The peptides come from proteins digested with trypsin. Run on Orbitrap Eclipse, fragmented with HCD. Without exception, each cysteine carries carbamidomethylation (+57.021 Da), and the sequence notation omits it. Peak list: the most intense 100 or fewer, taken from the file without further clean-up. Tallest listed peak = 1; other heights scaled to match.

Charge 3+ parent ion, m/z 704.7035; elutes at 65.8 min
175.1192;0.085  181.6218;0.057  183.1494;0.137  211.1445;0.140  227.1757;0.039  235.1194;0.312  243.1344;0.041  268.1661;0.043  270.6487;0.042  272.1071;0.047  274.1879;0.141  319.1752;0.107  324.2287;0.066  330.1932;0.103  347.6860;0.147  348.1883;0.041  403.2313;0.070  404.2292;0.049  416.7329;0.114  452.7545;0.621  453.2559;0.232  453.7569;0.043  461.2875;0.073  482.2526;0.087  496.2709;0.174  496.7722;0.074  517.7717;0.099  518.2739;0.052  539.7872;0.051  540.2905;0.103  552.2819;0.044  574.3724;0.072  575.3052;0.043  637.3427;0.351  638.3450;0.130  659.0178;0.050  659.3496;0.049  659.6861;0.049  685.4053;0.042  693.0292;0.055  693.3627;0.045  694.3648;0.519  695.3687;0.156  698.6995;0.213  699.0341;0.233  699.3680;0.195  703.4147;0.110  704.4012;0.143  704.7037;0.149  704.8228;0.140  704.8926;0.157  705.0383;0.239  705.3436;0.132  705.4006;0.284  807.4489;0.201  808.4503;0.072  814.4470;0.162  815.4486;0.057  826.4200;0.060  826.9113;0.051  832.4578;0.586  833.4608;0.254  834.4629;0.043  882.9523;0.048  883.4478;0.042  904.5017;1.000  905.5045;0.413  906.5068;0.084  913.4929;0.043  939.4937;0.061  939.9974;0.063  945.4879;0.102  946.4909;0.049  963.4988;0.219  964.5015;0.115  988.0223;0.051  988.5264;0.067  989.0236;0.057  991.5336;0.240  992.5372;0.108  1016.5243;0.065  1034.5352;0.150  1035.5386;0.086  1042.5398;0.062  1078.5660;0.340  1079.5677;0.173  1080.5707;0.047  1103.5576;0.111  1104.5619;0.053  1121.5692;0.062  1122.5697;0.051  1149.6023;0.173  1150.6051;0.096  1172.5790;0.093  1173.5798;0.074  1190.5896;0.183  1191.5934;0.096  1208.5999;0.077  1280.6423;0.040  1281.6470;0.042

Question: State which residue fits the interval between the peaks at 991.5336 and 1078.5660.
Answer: A gap of 87.0324 fits serine (S), residue mass 87.0320.

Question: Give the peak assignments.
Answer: y1 +R = 175.1192; y2 +V = 274.1879; y3 +E = 403.2313; y4 +H = 540.2905; y4^2+ = 270.6487; y5 +P = 637.3427; y5^2+ = 319.1752; y6 +G = 694.3648; y6^2+ = 347.6860; y7 +L = 807.4489; y7^2+ = 404.2292; y8 +P = 904.5017; y8^2+ = 452.7545; y9 +S = 991.5336; y9^2+ = 496.2709; y10 +S = 1078.5660; y10^2+ = 539.7872; y11 +A = 1149.6023; y11^2+ = 575.3052; y12 +M = 1280.6423; y16^2+ = 882.9523; y17^2+ +L = 939.4937; y18^2+ +P = 988.0223; y18^3+ = 659.0178; b2 +HP = 235.1194; b4 +LI = 461.2875; b5 +I = 574.3724; b7 +EE = 832.4578; b7^2+ = 416.7329; b8 +M = 963.4988; b8^2+ = 482.2526; b9 +A = 1034.5352; b9^2+ = 517.7717; b10 +S = 1121.5692; b11 +S = 1208.5999; b3-H2O = 330.1932; b6-H2O = 685.4053; b7-H2O = 814.4470; b8-H2O = 945.4879; b9-H2O = 1016.5243; b10-H2O = 1103.5576; b10-H2O^2+ = 552.2819; b11-H2O = 1190.5896; precursor-H2O^3+ = 698.6995; precursor^3+ = 704.7037; internal PL-CO = 183.1494; internal PL = 211.1445; internal LI = 227.1757; internal IE = 243.1344; internal PLG = 268.1661; internal PLI = 324.2287; y6^2+ 13C = 348.1883; y8^2+ 13C = 453.2559; y8^2+ 13C2 = 453.7569; y9^2+ 13C = 496.7722; b9^2+ 13C = 518.2739; y5 13C = 638.3450; y18^3+ 13C = 659.3496; y18^3+ 13C2 = 659.6861; y6 13C = 695.3687; precursor-H2O^3+ 13C = 699.0341; precursor-H2O^3+ 13C2 = 699.3680; precursor^3+ 13C = 705.0383; y7 13C = 808.4503; b7-H2O 13C = 815.4486; b7 13C = 833.4608; b7 13C2 = 834.4629; y16^2+ 13C = 883.4478; y8 13C = 905.5045; y8 13C2 = 906.5068; y17^2+ 13C = 939.9974; b8-H2O 13C = 946.4909; b8 13C = 964.5015; y18^2+ 13C = 988.5264; y18^2+ 13C2 = 989.0236; y9 13C = 992.5372; b9 13C = 1035.5386; y10 13C = 1079.5677; y10 13C2 = 1080.5707; b10-H2O 13C = 1104.5619; b10 13C = 1122.5697; y11 13C = 1150.6051; b11-H2O 13C = 1191.5934; y12 13C = 1281.6470

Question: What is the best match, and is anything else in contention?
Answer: HPLIIEEMASSPLGPHEVR
Confidence: secure